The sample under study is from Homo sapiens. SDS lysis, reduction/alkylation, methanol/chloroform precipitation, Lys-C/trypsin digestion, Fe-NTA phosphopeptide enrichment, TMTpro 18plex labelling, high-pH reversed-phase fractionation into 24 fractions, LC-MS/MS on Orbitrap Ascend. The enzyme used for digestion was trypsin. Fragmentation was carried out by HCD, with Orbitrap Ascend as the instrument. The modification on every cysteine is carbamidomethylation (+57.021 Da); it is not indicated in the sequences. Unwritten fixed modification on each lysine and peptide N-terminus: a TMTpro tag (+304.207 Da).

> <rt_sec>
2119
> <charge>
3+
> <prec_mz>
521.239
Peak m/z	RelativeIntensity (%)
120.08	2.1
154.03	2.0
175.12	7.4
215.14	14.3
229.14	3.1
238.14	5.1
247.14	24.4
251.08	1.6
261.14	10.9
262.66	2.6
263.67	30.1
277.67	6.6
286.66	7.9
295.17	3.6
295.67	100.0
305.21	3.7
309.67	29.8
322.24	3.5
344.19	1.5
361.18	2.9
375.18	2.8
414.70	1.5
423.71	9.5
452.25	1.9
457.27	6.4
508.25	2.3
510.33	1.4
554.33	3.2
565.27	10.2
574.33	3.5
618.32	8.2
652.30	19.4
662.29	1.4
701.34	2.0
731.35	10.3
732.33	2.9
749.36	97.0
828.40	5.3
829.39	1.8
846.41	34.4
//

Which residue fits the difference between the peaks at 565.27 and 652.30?
The residue matching the gap of 87.03 is serine (S), residue mass 87.03.

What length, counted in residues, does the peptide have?
It has 11 residues.

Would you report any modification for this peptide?
Yes. Present: oxidation on M1 and phosphorylation on S2.

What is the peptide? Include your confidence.
M[Oxidation]S[Phospho]PPPSGFGER
Certainty: 0.99
Alternatives: none

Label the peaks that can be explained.
y1 at 175.12; y3 at 361.18; y4 at 508.25; y5 at 565.27; y6 at 652.30; y7 at 749.36; y7²⁺ at 375.18; y8 at 846.41; y8²⁺ at 423.71; b1 at 452.25; y7-H2O at 731.35; y7-NH3 at 732.33; y8-H2O at 828.40; y8-NH3 at 829.39; y8-H2O²⁺ at 414.70; b3-H3PO4 at 618.32; imm(F) at 120.08; tag ion at 305.21

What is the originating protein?
Isoform 2 of Ribonucleoprotein PTB-binding 1 (RAVER1, Q8IY67-2), residues 616 to 626.